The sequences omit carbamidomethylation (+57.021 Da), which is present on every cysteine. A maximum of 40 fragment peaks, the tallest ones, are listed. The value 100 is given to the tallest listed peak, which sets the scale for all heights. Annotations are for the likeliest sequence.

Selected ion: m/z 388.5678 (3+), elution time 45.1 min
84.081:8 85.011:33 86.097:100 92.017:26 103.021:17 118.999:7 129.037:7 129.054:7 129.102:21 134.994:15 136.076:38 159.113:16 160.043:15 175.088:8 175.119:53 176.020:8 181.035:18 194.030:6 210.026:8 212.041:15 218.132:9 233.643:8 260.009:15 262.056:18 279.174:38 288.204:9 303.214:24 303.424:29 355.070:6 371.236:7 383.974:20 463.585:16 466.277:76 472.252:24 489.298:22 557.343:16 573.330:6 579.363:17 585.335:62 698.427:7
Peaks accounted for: 84.081 imm K-NH3 | 86.097 imm L/I | 136.076 imm Y | 159.113 a2 | 175.119 y1 | 233.643 y3++ | 303.214 y2 | 466.277 y3 | 472.252 b4 | 489.298 y7++ | 557.343 a5 | 579.363 y4 | 585.335 b5 | 698.427 b6
Peptide call: SVRELIYKR [0.99]
PTMs: none
Chemical formula: C52H90N16O14
Precursor error: -0.6 ppm
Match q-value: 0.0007
Measured neutral mass: 1162.682 Da
Order not shown by the fragments: S1-V2, R3-E4

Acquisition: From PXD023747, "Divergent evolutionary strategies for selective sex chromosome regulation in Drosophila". organism=Drosophila virilis. Sample conditions: treatment: FLAG pull-down of MSL2vir-FLAG; extract: anti-FLAG affinity purification, on-bead tryptic digest. Protein cleavage by trypsin. Fragmentation by HCD; spectra measured on Q Exactive HF.